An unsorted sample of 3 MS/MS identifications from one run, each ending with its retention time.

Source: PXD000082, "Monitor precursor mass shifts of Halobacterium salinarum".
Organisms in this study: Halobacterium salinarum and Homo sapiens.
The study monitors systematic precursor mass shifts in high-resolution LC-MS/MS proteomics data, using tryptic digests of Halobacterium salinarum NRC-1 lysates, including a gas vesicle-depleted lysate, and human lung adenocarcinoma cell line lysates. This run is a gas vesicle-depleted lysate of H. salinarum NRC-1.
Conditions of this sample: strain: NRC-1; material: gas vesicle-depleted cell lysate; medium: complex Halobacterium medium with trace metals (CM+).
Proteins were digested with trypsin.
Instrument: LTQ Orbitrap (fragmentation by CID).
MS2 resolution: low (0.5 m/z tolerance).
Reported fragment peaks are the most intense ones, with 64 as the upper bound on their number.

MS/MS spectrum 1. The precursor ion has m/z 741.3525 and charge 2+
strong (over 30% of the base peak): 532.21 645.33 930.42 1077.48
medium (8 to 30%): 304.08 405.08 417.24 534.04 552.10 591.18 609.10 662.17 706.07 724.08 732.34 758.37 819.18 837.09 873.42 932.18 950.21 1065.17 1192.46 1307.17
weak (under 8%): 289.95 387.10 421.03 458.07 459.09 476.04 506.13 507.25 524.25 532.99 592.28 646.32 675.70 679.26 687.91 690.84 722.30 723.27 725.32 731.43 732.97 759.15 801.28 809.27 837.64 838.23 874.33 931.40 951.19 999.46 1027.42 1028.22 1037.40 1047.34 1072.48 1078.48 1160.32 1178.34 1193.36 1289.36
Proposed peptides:
1. TGMDFGDIIDLER - 99%
Annotation:
930.42 y8
532.21 y4
645.33 y5
1077.48 y9
1192.46 y10
950.21 b9
758.37 y6
732.34 p-18^2
724.08 b7
552.10 b5
873.42 y7
819.18 b8-18
417.24 y3
405.08 b4
662.17 y11^2
534.04 b5-18
304.08 y2
591.18 b6-18
609.10 b6
931.40 y8+i
1178.34 b11
1078.48 y9+i
951.19 b9+i
1047.34 b10-18
387.10 b4-18
592.28 b6-18+i
1193.36 y10+i
1037.40 a10
646.32 y5+i
874.33 y7+i
289.95 b3
809.27 a8
690.84 y12^2
tR = 44.0 min

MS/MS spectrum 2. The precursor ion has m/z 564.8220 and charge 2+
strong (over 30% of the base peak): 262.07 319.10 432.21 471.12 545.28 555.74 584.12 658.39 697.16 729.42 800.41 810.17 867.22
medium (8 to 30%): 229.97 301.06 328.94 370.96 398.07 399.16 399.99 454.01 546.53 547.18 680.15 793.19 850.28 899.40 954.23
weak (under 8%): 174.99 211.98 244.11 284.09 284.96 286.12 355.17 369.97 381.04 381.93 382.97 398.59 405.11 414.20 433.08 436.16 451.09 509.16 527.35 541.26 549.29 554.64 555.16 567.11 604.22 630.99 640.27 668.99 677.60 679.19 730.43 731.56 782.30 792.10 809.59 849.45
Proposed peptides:
1. DNVAAIIIGSR - 99%
Annotation:
319.10 y3
810.17 b8
545.28 y5
800.41 y8
432.21 y4
867.22 b9
658.39 y6
729.42 y7
584.12 b6
697.16 b7
262.07 y2
555.74 p-18^2
471.12 b5
680.15 b7-17
229.97 b2
454.01 b5-17
328.94 b3
301.06 a3 or y3-18
954.23 b10
899.40 y9
850.28 b9-17
567.11 b6-17
414.20 y4-18
527.35 y5-18
433.08 y4+i
730.43 y7+i
382.97 b4-17
679.19 b7-18
211.98 b2-18
640.27 y6-18
174.99 y1
244.11 y2-18
381.93 b4-18
849.45 b9-18
tR = 32.1 min

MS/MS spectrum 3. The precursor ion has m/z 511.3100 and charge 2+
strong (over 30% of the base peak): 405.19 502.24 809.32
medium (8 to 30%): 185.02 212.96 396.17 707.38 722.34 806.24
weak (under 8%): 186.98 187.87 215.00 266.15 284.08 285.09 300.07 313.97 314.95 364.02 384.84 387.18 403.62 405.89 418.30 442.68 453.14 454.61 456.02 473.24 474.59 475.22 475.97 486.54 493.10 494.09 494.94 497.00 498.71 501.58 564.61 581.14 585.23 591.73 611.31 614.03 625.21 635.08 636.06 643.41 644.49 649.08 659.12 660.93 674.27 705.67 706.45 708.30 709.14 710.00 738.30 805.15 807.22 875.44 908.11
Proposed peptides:
1. IVSPDILHK - 90%
Annotation:
809.32 y7
405.19 y7^2
502.24 p-18^2
722.34 y6
212.96 b2
185.02 a2
396.17 y7-18^2
300.07 b3
875.44 b8
284.08 y2
266.15 y2-18
tR = 19.8 min